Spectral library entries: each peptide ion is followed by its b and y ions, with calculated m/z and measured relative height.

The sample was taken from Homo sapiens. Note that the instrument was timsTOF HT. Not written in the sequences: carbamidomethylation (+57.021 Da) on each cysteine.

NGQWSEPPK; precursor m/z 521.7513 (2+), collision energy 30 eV
244.166,544 [y_2];
300.130,402 [b_3];
341.218,999 [y_3];
470.261,366 [y_4];
486.210,248 [b_4];
557.293,292 [y_5];
573.242,219 [b_5];
702.284,146 [b_6];
743.372,398 [y_6];
871.431,219 [y_7];
928.452,260 [y_8]

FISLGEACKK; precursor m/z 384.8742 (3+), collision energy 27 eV
261.160,123 [b_2];
275.208,162 [y_2];
346.673,429 [y_6^2+];
348.192,296 [b_3];
403.215,353 [y_7^2+];
435.238,635 [y_3];
446.731,393 [y_8^2+];
506.276,238 [y_4];
635.318,999 [y_5];
692.340,927 [y_6];
805.424,469 [y_7];
892.456,433 [y_8]

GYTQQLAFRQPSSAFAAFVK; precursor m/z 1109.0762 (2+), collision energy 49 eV
393.250,999 [y_3];
464.287,580 [y_4];
535.324,677 [y_5];
691.341,311 [b_6];
753.429,365 [y_7];
927.493,774 [y_9];
1024.546,419 [y_10];
1065.548,537 [b_9]

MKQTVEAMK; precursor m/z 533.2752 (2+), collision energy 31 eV
260.143,891 [b_2];
478.233,999 [y_4];
489.249,645 [b_4];
577.301,599 [y_5];
678.349,922 [y_6];
806.408,630 [y_7];
934.503,446 [y_8]

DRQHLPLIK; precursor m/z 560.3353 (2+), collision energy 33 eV
260.197,999 [y_2];
272.135,835 [b_2];
373.281,764 [y_3];
470.334,858 [y_4];
537.253,423 [b_4];
583.418,353 [y_5];
650.337,987 [b_5];
720.477,517 [y_6];
860.474,611 [b_7];
973.558,423 [b_8]

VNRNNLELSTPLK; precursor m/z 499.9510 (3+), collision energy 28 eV
356.198,999 [b_6^2+];
357.250,310 [y_3];
370.220,530 [b_3];
458.297,804 [y_4];
484.263,530 [b_4];
545.329,610 [y_5];
598.306,699 [b_5];
658.413,964 [y_6];
699.889,575 [y_12^2+];
711.390,530 [b_6];
787.456,442 [y_7];
840.432,292 [b_7]

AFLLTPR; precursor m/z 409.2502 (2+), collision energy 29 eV
219.113,79 [b_2];
272.172,280 [y_2];
332.197,104 [b_3];
373.219,205 [y_3];
486.303,651 [y_4];
599.388,999 [y_5];
746.456,230 [y_6]

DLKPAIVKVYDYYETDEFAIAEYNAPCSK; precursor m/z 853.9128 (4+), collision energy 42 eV
394.175,348 [y_3];
491.228,999 [y_4];
562.265,869 [y_5];
638.387,420 [b_6];
676.308,492 [y_6];
703.390,398 [b_12^2+];
737.456,333 [b_7];
964.619,268 [b_9];
968.414,369 [y_8];
1022.002,311 [b_17^2+];
1039.451,224 [y_9]